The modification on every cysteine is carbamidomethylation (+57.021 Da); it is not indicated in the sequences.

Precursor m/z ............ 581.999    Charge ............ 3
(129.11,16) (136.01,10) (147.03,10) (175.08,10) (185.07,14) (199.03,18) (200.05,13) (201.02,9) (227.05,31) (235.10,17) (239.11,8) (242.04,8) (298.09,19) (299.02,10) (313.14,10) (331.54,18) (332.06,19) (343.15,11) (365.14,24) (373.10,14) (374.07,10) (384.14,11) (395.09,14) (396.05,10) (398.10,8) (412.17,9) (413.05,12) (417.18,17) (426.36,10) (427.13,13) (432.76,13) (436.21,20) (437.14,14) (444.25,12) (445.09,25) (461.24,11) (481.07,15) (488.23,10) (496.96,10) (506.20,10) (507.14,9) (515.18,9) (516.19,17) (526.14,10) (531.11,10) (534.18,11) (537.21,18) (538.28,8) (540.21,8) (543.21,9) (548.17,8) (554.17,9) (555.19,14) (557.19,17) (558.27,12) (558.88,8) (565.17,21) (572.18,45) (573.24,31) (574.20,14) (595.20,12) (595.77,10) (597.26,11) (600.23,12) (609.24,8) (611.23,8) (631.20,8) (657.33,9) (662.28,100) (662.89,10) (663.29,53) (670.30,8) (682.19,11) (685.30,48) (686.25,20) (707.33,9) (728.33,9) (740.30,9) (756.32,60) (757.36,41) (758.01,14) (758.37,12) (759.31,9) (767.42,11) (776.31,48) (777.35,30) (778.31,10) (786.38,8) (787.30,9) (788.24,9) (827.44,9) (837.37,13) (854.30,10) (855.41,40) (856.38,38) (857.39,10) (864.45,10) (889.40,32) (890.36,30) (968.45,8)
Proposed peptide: KMLAQLAVLNPEAFAK, very high, 99%
Modified residues: none; Calculated monoisotopic mass: 1742.9753 Da; Explained intensity: 34%; Bond coverage: 12 of 15; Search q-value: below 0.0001; Protein's organism: Trichodesmium erythraeum; Observed mass: 1742.975 Da; Order not shown by the fragments: K1-L3, F14-A15
Fragment annotation: 147.03 [y1], 242.04 [b2-H2O], 343.15 [b6^2+], 365.14 [y3], 373.10 [b3], 427.13 [b4-NH3], 436.21 [y4], 444.25 [b4], 548.17 [y5-NH3], 555.19 [b5-NH3], 565.17 [y5], 572.18 [b5], 662.28 [y6], 685.30 [b6], 756.32 [b7], 776.31 [y7], 777.35 [y7 iso1], 855.41 [b8], 889.40 [y8], 968.45 [b9]

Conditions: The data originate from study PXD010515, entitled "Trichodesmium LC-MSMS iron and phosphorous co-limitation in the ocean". The material is from Trichodesmium erythraeum IMS101. Experimental condition: strain: IMS101. The proteins underwent trypsin digestion. Measurements were performed with Orbitrap Fusion as the instrument. Fragment m/z values are accurate only to about 0.5.